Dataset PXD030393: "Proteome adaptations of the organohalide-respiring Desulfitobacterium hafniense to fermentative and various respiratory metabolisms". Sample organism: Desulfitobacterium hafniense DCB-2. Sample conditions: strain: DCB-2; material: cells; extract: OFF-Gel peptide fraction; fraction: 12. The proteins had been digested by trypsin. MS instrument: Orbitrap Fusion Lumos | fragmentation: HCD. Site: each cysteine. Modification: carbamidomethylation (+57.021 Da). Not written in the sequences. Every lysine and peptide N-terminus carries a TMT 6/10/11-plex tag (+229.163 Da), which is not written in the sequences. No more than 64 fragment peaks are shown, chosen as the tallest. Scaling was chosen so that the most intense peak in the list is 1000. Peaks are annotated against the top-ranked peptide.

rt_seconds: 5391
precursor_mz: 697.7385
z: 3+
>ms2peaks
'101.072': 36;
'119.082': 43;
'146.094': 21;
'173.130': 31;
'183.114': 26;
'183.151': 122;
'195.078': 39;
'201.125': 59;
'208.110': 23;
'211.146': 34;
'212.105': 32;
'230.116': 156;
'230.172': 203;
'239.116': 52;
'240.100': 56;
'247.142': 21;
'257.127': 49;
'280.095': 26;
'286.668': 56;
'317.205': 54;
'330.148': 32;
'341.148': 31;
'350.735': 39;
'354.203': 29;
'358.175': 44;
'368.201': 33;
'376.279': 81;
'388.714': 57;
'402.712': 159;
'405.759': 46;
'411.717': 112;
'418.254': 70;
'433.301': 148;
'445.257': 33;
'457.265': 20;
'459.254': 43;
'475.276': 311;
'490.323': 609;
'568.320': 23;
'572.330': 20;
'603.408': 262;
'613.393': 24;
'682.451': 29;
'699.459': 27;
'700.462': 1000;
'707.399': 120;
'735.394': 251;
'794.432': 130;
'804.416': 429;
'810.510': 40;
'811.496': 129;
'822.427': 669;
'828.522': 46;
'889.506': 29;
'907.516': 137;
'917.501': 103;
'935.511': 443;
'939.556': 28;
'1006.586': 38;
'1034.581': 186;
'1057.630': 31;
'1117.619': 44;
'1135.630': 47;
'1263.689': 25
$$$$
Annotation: 101.072 is Q immonium, 173.130 is internal SL-CO, 183.114 is internal SL-H2O, 183.151 is internal PL-CO, 201.125 is internal SL, 211.146 is internal PL, 212.105 is internal TQ-H2O, 230.116 is internal TQ, 230.172 is cleaved tag, 257.127 is internal QQ, 317.205 is b1, 350.735 is y5++, 358.175 is internal TQQ, 376.279 is y1, 418.254 is b2, 433.301 is y2, 457.265 is b3-H2O, 475.276 is b3, 490.323 is y3, 572.330 is b4, 603.408 is y4, 700.462 is y5, 707.399 is a5, 735.394 is b5, 794.432 is a6, 804.416 is b6-H2O, 811.496 is y6-NH3, 822.427 is b6, 828.522 is y6, 907.516 is a7, 917.501 is b7-H2O, 935.511 is b7, 939.556 is y7-NH3, 1006.586 is a8, 1034.581 is b8, 1057.630 is y8, 1117.619 is b9-H2O, 1135.630 is b9, 1263.689 is b10
Putative peptide: STGPYSLVTQQPLGGK (prob. 99%)
Modified residues: only the fixed ones; Calculated monoisotopic mass: 2090.1777 Da; Share of listed intensity explained: 85%; Bond coverage: 15 of 15; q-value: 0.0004; Precursor neutral mass: 2090.194 Da